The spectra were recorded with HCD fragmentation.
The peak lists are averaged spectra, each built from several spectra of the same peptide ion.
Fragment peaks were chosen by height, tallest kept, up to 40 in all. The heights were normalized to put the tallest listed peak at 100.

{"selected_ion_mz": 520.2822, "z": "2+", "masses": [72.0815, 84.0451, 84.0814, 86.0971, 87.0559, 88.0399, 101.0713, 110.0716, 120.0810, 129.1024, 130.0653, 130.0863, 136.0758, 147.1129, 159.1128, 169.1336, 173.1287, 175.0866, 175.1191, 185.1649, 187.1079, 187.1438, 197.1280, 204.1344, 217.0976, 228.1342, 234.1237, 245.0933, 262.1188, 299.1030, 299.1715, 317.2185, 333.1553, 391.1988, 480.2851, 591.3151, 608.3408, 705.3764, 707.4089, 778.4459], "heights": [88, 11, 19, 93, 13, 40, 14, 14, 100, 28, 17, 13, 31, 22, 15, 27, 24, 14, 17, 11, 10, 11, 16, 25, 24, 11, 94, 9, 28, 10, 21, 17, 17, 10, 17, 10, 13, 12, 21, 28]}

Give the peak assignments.
147.11 y1 | 204.13 y2 | 317.22 y3 | 480.29 y4 | 608.34 y5 | 707.41 y6 | 778.45 y7 | 262.12 b2 | 333.16 b3 | 129.10 y1-H2O | 130.09 y1-NH3 | 187.11 y2-NH3 | 591.32 y5-NH3 | 245.09 b2-NH3 | 87.06 a1 | 234.12 a2 | 228.13 internal-VQ | 299.17 internal-AVQ | 391.20 internal-VQY | 72.08 imm(V) | 84.05 imm(Q-NH3) | 84.08 imm(K-NH3) | 86.10 imm(L/I) | 101.07 imm(Q) | 120.08 imm(F) | 136.08 imm(Y)

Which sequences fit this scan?
* NFAVQYLGK 0.99

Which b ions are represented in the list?
b2 and b3.

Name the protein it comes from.
Outer membrane porin F (ompF, P02931), residues 174 to 182.

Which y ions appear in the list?
y1, y2, y3, y4, y5, y6 and y7.

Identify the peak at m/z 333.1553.
m/z 333.1553 is b3: the first 3 residues (NFA), charge 1+.